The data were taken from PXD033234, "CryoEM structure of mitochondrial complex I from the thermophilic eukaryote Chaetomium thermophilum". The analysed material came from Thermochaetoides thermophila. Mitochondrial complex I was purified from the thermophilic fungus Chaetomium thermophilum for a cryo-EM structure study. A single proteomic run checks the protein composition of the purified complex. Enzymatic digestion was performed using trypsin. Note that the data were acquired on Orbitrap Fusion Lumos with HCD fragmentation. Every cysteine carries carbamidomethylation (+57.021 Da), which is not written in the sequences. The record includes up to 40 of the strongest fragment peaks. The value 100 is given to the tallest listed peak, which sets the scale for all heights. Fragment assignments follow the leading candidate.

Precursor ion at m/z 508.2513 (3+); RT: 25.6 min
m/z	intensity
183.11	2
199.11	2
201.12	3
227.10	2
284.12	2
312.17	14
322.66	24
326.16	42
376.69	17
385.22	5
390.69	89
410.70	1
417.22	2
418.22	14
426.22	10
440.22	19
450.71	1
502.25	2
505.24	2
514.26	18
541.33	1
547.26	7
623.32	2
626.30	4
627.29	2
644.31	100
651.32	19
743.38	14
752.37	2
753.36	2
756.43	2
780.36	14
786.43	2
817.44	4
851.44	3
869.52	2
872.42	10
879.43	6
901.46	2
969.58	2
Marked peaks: 199.11 internal PE-28, 227.10 internal PE, 284.12 internal PEG, 322.66 y5(2+), 326.16 b5(2+), 385.22 b3, 390.69 b6(2+), 418.22 y3, 440.22 b7(2+), 502.25 prec-18(3+), 505.24 y8(2+), 514.26 b4, 547.26 y4, 623.32 a5, 626.30 y5-18, 627.29 y5-17, 644.31 y5, 651.32 b5, 743.38 y6, 752.37 a6, 780.36 b6, 851.44 a7, 872.42 y7, 879.43 b7
Ranking:
* RVEEHEVPEGWR [0.99]
Modified residues: none | Elemental formula: C66H99N21O21 | Calculated monoisotopic mass: 1521.7324 Da | Mass error: -0.2 ppm | Protein: Calcofluor white hypersensitive protein (CTHT_0020100, G0S388) | Location: 926-937 | Protein's organism: Chaetomium thermophilum | Neutral mass: 1521.732 Da | Residues whose order the peaks leave open: R1-E3, G10-R12